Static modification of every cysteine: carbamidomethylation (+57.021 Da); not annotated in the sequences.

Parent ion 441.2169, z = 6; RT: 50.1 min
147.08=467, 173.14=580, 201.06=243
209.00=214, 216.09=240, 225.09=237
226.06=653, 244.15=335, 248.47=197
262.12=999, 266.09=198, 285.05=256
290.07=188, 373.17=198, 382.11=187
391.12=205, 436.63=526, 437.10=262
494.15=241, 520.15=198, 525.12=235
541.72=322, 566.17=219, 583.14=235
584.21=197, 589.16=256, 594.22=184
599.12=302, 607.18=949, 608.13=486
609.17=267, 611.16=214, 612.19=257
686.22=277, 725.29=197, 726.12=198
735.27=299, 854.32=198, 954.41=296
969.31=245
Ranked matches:
1) LSQEFHSLEDKLDLDHKSEEDK, confident
Modifications: none; Precursor mass error: +2.6 ppm; Explained intensity: 54%; Stretches of unproven order: L1-S2, Q3-D10, K11-L14
Fragment annotation:
147.08=467 "y1", 173.14=580 "a2", 201.06=243 "b2"
209.00=214 "n/a", 216.09=240 "n/a", 225.09=237 "n/a"
226.06=653 "n/a", 244.15=335 "n/a", 248.47=197 "n/a"
262.12=999 "y2", 266.09=198 "n/a", 285.05=256 "n/a"
290.07=188 "n/a", 373.17=198 "y3-18", 382.11=187 "n/a"
391.12=205 "y3", 436.63=526 "y7^2", 437.10=262 "n/a"
494.15=241 "y8^2", 520.15=198 "y4", 525.12=235 "n/a"
541.72=322 "n/a", 566.17=219 "n/a", 583.14=235 "n/a"
584.21=197 "n/a", 589.16=256 "y5-18", 594.22=184 "b10^2"
599.12=302 "n/a", 607.18=949 "y5", 608.13=486 "y5 iso1"
609.17=267 "n/a", 611.16=214 "n/a", 612.19=257 "n/a"
686.22=277 "n/a", 725.29=197 "b6-17", 726.12=198 "n/a"
735.27=299 "y6", 854.32=198 "y7-18", 954.41=296 "b16^2"
969.31=245 "y8-18"

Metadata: Digest: trypsin. The peptide ions were fragmented by HCD. MS2 resolution: low (0.5 m/z tolerance).